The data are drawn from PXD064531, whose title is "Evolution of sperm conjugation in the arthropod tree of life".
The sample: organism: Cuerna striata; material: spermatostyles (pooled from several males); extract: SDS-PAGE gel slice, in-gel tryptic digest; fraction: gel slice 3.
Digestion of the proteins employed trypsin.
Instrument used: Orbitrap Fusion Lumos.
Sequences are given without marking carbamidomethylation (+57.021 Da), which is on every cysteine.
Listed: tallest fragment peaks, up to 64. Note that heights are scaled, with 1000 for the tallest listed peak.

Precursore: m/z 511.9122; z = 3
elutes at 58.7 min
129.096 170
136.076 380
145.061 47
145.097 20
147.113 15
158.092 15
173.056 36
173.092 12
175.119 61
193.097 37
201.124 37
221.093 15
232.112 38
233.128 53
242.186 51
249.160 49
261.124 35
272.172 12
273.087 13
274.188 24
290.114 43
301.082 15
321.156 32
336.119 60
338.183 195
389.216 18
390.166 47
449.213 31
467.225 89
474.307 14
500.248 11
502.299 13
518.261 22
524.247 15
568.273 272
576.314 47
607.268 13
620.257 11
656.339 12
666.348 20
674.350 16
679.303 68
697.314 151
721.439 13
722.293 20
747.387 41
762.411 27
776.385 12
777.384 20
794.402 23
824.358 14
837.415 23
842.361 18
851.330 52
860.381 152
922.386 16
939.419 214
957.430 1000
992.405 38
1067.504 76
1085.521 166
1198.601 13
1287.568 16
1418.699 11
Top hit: DGYLKPYETEYR
Est. probability: 99%
PTMs: none | Calculated monoisotopic mass: 1532.7147 Da | Mass error: +0.0 ppm | Explained intensity: 80% | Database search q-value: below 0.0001 | Order not fixed by the main ion series: none
Peaks accounted for:
129.096 170 <none>
136.076 380 <Imm-Y>
145.061 47 <a2>
145.097 20 <none>
147.113 15 <none>
158.092 15 <y1-NH3>
173.056 36 <b2>
173.092 12 <none>
175.119 61 <y1>
193.097 37 <GY-CO internal>
201.124 37 <none>
221.093 15 <GY internal>
232.112 38 <none>
233.128 53 <PY-CO internal>
242.186 51 <LK internal>
249.160 49 <none>
261.124 35 <PY internal>
272.172 12 <none>
273.087 13 <none>
274.188 24 <none>
290.114 43 <none>
301.082 15 <none>
321.156 32 <y2-NH3>
336.119 60 <b3>
338.183 195 <y2>
389.216 18 <KPY internal>
390.166 47 <PYE internal>
449.213 31 <y3-H2O>
467.225 89 <y3>
474.307 14 <none>
500.248 11 <none>
502.299 13 <YLKP internal>
518.261 22 <KPYE internal>
524.247 15 <none>
568.273 272 <y4>
576.314 47 <none>
607.268 13 <none>
620.257 11 <PYETE internal>
656.339 12 <b6-H2O>
666.348 20 <none>
674.350 16 <b6>
679.303 68 <y5-H2O>
697.314 151 <y5>
721.439 13 <none>
722.293 20 <none>
747.387 41 <none>
762.411 27 <none>
776.385 12 <none>
777.384 20 <none>
794.402 23 <none>
824.358 14 <none>
837.415 23 <b7>
842.361 18 <y6-H2O>
851.330 52 <none>
860.381 152 <y6>
922.386 16 <none>
939.419 214 <y7-H2O>
957.430 1000 <y7>
992.405 38 <none>
1067.504 76 <b9>
1085.521 166 <y8>
1198.601 13 <y9>
1287.568 16 <none>
1418.699 11 <y11>